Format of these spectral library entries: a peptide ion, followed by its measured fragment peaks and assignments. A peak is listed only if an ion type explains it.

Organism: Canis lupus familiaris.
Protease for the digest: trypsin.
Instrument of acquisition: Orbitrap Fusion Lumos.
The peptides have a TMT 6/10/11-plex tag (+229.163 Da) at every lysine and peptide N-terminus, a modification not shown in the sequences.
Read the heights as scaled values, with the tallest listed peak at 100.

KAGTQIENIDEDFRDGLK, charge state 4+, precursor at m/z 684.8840
230.170 38 intact tag
304.177 6 int. FR
376.276 25 y1
400.744 9 y5-NH3(2+)
408.771 14 b4(2+)
419.204 15 int. DFR
489.360 7 y2
540.309 6 y7(2+)
546.382 100 y3
604.828 23 y8(2+)
661.408 16 y4
756.432 8 b10-NH3(2+)
775.906 10 y11(2+)
878.465 9 b12-NH3(2+)
916.599 20 a5
944.594 46 b5
964.579 71 y6
1057.679 19 b6
1186.721 37 b7
1300.767 33 b8
1528.876 17 b10
1679.851 9 y12
1772.946 37 b12
2191.145 30 b15
Reliability: almost certain, 99%

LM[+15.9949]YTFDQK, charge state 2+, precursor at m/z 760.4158
120.080 5 immonium F
230.170 100 intact tag
315.259 28 a1
343.254 32 b1
376.276 27 y1
426.291 13 b2-CH4SO
487.308 7 y2-NH3
490.292 4 b2
504.334 41 y2
589.356 7 b3-CH4SO
619.360 7 y3
690.401 11 b4-CH4SO
754.402 4 b4
766.432 17 y4
837.472 5 b5-CH4SO
867.480 10 y5
952.498 31 b6-CH4SO
1030.538 9 y6
1080.563 4 b7-CH4SO
1113.581 17 y7-CH4SO
Reliability: almost certain, 99%